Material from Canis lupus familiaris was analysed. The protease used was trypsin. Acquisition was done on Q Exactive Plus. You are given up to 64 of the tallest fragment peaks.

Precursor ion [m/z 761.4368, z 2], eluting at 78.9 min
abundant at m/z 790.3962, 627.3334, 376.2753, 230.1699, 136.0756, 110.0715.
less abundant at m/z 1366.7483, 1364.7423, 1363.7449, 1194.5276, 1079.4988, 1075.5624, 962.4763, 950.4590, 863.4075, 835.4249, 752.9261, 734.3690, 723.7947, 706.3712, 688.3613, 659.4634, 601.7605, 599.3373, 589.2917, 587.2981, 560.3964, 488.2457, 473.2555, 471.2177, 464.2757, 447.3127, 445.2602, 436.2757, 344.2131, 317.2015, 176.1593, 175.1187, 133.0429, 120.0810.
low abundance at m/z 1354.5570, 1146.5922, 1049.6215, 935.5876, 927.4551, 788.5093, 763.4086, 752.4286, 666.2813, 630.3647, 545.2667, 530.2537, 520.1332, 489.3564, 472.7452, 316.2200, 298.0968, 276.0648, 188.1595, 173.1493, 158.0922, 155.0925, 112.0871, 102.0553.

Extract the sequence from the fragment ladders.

A neutral mass of 1520.859 Da follows from the precursor at m/z 761.4368 with charge 2+.

y series from the C-terminal end, starting value H2O + H+ (19.018):
y1 376.2753: +357.2575 = K(+229.16)
y2 447.3127: +71.0374 = A
y3 560.3964: +113.0837 = L/I
y4 659.4634: +99.0670 = V
y5 788.5093: +129.0459 = E
y7 1049.6215: +261.1122 = a mass that would fit F + N
Going from the last y ion to the whole peptide (MH+): 472.24 = a mass that would fit D + Q, or E + N, or G + W, after taking off the terminal +229.16

With a proton (1.007) as the starting point, the b ladder from the N-terminus reads:
b1 344.2131: +343.2058 = N with the terminal +229.16
b2 473.2555: +129.0424 = E
b3 587.2981: +114.0426 = N
b4 734.3690: +147.0709 = F
b5 863.4075: +129.0385 = E
b6 962.4763: +99.0688 = V
b7 1075.5624: +113.0861 = L/I
b8 1146.5922: +71.0298 = A
Step from the final b ion to the whole peptide (MH+ - H2O): 357.26 = K(+229.16)

(tmt)-NENFEVIAK(tmt), calculated mass 1520.860 Da, is the peptide that was matched. The mass differences alone cannot distinguish L from I.

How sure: almost certain, 99%
Fragment assignments: E immonium at 102.06; F immonium at 120.08; cleaved tag at 230.17; a(1) at 316.22; b(1) at 344.21; y(1) at 376.28; a(2) at 445.26; y(2) at 447.31; b(2) at 473.26; y(3) at 560.40; b(3) at 587.30; y(4) at 659.46; a(4) at 706.37; b(4) at 734.37; parent-H2O^2 at 752.43; parent-NH3^2 at 752.93; y(5) at 788.51; b(5) at 863.41; b(6) at 962.48; y(7) at 1049.62; b(7) at 1075.56; b(8) at 1146.59